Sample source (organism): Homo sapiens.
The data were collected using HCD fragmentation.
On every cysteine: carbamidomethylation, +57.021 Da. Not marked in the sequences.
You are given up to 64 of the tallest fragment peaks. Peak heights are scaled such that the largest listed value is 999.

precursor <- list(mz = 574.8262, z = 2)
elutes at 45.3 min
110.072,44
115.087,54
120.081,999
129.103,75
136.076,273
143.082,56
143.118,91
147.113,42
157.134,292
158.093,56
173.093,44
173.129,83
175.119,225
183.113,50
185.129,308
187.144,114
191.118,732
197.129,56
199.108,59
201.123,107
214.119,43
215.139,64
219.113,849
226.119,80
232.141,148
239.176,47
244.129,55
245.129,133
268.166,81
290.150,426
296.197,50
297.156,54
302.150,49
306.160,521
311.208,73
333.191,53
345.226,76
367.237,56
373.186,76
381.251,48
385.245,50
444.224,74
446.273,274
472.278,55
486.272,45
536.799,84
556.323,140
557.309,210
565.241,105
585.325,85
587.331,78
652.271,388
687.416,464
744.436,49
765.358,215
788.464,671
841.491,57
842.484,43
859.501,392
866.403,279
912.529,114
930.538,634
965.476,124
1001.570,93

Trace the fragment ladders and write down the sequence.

The precursor has m/z 574.8262 and charge 2+, which gives a neutral mass of 1147.638 Da.

y ions, from the C-terminus, starting at water plus a proton (19.018):
y1 175.119: +156.101 = R
y2 232.141: +57.022 = G
y3 345.226: +113.085 = L/I
y4 446.273: +101.047 = T
y6 687.416: +241.143 = a gap consistent with L/I + Q
y7 788.464: +101.048 = T
y8 859.501: +71.037 = A
y9 930.538: +71.037 = A
y10 1001.570: +71.032 = A
Gap from the last y ion to MH+: 147.08 = F

b series, read from the N-terminus, beginning at a proton (1.007):
b2 219.113: +218.106 = a gap consistent with A + F
b3 290.150: +71.037 = A

These steps get as far as FAAAT<gap 241.143>TLGR, leaving the gaps open. L = Leu or Ile.

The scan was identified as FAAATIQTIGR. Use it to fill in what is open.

241.143: IQ, 241.143 by calculation
Whole peptide: calculated 1147.635 Da, measured 1147.638.

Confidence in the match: 0.99
Interpreted peaks:
ion	m/z
int(AA-CO)	115.087
F immonium	120.081
int(AA)	143.082
y1-NH3	158.093
int(AT)	173.093
y1	175.119
int(TI-CO)	187.144
a2	191.118
int(TI-H2O)	197.129
int(AAA)	214.119
int(TI)	215.139
b2	219.113
int(AAT-H2O)	226.119
y2	232.141
int(AAT)	244.129
b3	290.150
y3	345.226
b5-H2O	444.224
y4	446.273
y5-H2O	556.323
b6-H2O	557.309
y6	687.416
y7	788.464
y8-H2O	841.491
y8	859.501
y9-H2O	912.529
y9	930.538
y10	1001.570